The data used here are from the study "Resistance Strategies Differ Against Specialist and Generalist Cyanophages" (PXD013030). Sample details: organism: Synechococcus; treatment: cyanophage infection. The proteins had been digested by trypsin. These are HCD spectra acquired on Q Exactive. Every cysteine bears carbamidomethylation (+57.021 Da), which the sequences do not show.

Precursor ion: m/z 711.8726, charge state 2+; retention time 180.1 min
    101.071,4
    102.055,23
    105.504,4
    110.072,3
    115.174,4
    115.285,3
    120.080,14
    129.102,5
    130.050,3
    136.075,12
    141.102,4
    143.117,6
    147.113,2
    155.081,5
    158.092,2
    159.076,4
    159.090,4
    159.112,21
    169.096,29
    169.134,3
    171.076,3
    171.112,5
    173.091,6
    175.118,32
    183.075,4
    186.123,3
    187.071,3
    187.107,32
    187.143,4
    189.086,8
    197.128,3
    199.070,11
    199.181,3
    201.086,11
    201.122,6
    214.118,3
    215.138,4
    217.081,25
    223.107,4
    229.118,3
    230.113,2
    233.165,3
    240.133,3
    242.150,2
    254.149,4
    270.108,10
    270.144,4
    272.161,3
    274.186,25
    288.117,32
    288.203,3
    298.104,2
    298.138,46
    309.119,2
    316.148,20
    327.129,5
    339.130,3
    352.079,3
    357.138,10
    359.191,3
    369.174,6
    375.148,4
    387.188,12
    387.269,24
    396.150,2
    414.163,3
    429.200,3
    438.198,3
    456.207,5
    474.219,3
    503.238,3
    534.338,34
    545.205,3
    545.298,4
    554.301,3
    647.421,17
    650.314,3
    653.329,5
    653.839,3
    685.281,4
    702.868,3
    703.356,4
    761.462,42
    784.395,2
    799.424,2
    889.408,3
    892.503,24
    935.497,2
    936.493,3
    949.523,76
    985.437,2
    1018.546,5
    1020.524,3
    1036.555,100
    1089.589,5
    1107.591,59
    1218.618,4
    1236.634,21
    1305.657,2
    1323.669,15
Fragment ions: immonium E (102.055), immonium F (120.080), y(1)-NH3 (158.092), internal AS (159.076), a(2) (159.112), b(2)-H2O (169.096), internal EA-CO (173.091), y(1) (175.118), internal EA-H2O (183.075), b(2) (187.107), internal SE-CO (189.086), internal SE-H2O (199.070), internal EA (201.086), internal SE (217.081), internal SEA-H2O (270.108), y(2) (274.186), internal SEA (288.117), b(3)-H2O (298.138), b(3) (316.148), a(4) (359.191), b(4)-H2O (369.174), internal SEAS (375.148), b(4) (387.188), y(3) (387.269), b(5)-H2O (456.207), b(5) (474.219), y(4) (534.338), y(10)-H2O(2+) (545.298), y(10)(2+) (554.301), y(5) (647.421), y(12)-H2O(2+) (653.329), precursor-H2O(2+) (702.868), precursor-NH3(2+) (703.356), y(6) (761.462), b(9) (889.408), y(7) (892.503), y(8) (949.523), y(9)-H2O (1018.546), y(9) (1036.555), y(10)-H2O (1089.589), y(10) (1107.591), y(11)-H2O (1218.618), y(11) (1236.634), y(12)-H2O (1305.657), y(12) (1323.669)
Sequences that fit: {"VSEASGMNLFIVR": "very strong"}
Modified residues: none
Formula: C62H103N17O19S
Theoretical neutral mass: 1421.7337 Da
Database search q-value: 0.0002
Measured neutral mass: 1421.731 Da
Stretches of unproven order: none